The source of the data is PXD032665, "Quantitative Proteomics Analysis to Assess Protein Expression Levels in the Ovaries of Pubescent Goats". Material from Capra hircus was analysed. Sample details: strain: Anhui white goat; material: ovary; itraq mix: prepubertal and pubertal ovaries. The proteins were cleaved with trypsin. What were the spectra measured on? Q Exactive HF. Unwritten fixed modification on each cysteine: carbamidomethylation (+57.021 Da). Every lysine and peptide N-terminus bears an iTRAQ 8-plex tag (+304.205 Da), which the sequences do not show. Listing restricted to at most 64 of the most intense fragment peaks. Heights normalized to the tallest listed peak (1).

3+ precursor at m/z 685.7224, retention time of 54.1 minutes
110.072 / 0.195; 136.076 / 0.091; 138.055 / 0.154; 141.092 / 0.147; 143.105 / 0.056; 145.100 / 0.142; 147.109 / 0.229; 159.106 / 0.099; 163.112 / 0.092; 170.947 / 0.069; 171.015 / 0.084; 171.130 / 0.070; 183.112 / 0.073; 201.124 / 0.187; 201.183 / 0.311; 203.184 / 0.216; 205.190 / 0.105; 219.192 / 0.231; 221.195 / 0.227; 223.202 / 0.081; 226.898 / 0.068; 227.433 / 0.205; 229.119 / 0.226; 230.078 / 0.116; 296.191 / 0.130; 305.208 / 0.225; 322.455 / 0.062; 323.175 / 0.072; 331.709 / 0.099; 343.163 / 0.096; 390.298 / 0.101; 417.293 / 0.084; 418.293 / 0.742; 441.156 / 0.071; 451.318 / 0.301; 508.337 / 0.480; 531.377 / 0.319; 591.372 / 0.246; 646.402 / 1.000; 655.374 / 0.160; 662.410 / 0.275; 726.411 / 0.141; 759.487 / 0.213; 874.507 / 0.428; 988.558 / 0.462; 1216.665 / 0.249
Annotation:
  451.32 y1 +K
  508.34 y2 +G
  655.37 y3 +M[Oxidation]
  726.41 y4 +A
  418.29 b1 +I
  531.38 b2 +L
  646.40 b3 +D
  759.49 b4 +I
  874.51 b5 +D
  988.56 b6 +N
  1216.67 b8 +ID
  591.37 y3-CH4SO
  662.41 y4-CH4SO
  390.30 a1
  230.08 DN internal
  305.21 whole tag
Peptide candidates:
1. ILDIDNIDLAM[Oxidation]GK	0.99
Modified residues: oxidation on M11 | Elemental formula: C76[13C]14H155N21[15N]2O28S | Precursor mass error: -4.3 ppm | Explained intensity: 58% | Backbone bonds with an ion: 11 of 12 | Measured neutral mass: 2054.145 Da